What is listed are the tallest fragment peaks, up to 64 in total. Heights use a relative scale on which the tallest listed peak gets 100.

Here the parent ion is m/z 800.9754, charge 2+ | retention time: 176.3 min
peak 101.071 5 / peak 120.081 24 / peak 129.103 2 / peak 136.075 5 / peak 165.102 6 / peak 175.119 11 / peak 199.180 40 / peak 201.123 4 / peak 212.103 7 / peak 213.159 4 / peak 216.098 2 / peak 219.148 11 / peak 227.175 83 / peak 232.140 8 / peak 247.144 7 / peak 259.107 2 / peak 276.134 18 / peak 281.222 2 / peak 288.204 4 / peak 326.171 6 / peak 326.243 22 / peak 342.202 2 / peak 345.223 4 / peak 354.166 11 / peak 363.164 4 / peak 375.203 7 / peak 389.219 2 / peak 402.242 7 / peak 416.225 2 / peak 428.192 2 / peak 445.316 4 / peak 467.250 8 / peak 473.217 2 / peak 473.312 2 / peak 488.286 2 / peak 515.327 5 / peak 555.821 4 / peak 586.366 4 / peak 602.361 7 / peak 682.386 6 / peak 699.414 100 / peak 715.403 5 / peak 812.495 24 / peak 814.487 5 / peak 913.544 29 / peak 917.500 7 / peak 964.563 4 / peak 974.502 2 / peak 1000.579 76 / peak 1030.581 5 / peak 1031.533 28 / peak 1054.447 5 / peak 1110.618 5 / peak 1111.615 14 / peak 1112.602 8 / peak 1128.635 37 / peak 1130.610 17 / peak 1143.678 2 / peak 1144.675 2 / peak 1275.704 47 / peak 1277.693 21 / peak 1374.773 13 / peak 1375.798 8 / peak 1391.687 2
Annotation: none made
Likeliest peptide: no reliable match

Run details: Enzyme: trypsin. Instrument: Q Exactive.